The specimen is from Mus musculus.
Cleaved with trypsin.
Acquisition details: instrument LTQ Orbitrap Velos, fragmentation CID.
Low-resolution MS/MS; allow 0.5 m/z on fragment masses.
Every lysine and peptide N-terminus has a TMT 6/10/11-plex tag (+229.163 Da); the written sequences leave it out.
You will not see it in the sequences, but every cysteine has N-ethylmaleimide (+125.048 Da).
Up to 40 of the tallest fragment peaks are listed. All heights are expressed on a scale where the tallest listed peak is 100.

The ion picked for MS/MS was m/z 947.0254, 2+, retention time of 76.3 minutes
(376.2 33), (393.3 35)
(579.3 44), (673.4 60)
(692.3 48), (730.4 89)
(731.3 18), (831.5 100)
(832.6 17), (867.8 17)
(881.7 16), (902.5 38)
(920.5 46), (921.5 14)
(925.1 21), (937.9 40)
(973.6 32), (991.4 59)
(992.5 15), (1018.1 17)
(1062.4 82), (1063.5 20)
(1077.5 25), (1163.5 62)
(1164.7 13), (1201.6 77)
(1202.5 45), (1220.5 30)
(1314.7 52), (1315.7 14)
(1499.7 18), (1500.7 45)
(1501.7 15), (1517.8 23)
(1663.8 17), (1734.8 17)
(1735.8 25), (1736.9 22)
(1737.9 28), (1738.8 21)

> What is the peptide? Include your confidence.
YWLCAATGPSIK - secure, 99%

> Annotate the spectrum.
376.2  y1
393.3  b1
579.3  b2
673.4  y4
692.3  b3
730.4  y5
731.3  y5 M+1
831.5  y6
832.6  y6 M+1
902.5  y7
920.5  b4
921.5  b4 M+1
937.9  precursor-18^2
973.6  y8
991.4  b5
992.5  b5 M+1
1062.4  b6
1063.5  b6 M+1
1163.5  b7
1164.7  b7 M+1
1201.6  y9
1202.5  y9 M+1
1220.5  b8
1314.7  y10
1315.7  y10 M+1
1499.7  b11-18
1500.7  y11
1501.7  y11 M+1
1517.8  b11

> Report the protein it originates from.
Small ribosomal subunit protein RACK1 (Rack1, P68040), residues 246 to 257.